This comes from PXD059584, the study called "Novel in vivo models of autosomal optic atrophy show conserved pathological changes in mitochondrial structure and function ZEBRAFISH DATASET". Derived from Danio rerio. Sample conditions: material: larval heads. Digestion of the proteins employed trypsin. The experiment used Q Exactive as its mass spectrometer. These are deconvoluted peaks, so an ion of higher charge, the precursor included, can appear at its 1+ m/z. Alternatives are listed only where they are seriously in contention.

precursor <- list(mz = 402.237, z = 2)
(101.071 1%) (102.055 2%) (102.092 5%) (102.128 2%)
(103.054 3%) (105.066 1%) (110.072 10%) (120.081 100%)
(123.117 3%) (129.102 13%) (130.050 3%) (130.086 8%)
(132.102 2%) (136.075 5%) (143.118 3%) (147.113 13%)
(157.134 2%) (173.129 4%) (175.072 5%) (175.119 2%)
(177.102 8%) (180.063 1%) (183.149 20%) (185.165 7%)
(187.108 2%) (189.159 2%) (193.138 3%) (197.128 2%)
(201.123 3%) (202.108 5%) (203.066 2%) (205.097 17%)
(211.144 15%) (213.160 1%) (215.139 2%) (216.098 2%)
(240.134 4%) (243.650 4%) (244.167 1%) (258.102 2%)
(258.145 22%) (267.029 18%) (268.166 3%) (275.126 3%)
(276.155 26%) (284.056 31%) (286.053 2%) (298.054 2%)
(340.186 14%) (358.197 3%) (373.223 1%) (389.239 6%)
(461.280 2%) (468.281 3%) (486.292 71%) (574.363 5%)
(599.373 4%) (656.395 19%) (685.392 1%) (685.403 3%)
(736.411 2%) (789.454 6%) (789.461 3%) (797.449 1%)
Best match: FGIPIEK
Certainty: likely
Also possible: FGLPLEK (unlikely)
Precursor neutral mass: 802.459 Da
Annotation, assuming the first:
102.06: imm. E
120.08: imm. F
129.10: y(1)-H2O
130.09: y(1)-NH3
147.11: y(1)
177.10: a(2)
183.15: internal-IP-CO
205.10: b(2)
211.14: internal-IP
243.65: y(4)++
258.15: y(2)-H2O
268.17: internal-GIP
276.16: y(2)
340.19: internal-PIE
389.24: y(3)
468.28: y(4)-H2O
486.29: y(4)
599.37: y(5)
656.40: y(6)